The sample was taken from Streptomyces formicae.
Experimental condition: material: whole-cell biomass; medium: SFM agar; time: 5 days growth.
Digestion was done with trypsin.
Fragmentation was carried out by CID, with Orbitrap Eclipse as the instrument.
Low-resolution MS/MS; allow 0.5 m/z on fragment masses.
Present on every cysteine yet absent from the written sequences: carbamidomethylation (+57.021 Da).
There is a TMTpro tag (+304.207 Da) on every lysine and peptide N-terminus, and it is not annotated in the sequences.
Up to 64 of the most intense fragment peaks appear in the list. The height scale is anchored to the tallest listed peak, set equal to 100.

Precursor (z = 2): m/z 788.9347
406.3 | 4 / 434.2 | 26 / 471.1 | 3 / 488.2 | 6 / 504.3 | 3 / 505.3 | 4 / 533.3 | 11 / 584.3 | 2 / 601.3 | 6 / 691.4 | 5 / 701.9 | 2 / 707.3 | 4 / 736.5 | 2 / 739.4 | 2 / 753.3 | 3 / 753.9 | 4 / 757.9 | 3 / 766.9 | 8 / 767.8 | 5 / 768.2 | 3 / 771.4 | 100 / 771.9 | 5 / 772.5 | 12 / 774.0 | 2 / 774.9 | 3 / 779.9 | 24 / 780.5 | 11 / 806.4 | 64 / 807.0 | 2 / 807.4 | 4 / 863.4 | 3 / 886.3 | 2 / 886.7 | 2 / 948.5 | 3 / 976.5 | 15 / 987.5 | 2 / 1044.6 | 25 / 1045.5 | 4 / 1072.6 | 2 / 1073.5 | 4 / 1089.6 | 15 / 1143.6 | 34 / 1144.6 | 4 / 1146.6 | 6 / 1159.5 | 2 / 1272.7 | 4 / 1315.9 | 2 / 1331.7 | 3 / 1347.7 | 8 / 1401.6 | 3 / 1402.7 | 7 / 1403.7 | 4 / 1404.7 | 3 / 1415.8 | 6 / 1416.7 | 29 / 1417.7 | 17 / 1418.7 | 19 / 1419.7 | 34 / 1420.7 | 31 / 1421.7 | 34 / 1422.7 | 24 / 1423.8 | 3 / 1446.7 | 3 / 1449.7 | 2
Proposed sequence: EVGTDGILGGQAR
Chance of being right: 0.99
PTMs: only the fixed ones; Explained intensity: 55%; Bond coverage: 11 of 12; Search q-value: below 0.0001; Source protein: Circadian input-output histidine kinase CikA (KY5_5876, A0A291QHD3); Position in protein: 931-943; Species: Streptomyces formicae; Observed mass: 1575.855 Da
Identified fragments: 406.3: a1 | 434.2: b1 | 488.2: y5 | 505.3: a2 | 533.3: b2 | 584.3: y6-NH3 | 601.3: y6 | 691.4: b4 | 771.4: y8 | 779.9: precursor-H2O++ | 806.4: b5 | 863.4: b6 | 948.5: a7 | 976.5: b7 | 987.5: y10 | 1044.6: y11 | 1045.5: y11 isotope | 1089.6: b8 | 1143.6: y12 | 1144.6: y12 isotope | 1146.6: b9 | 1331.7: b11 | 1402.7: b12 | 1403.7: b12 isotope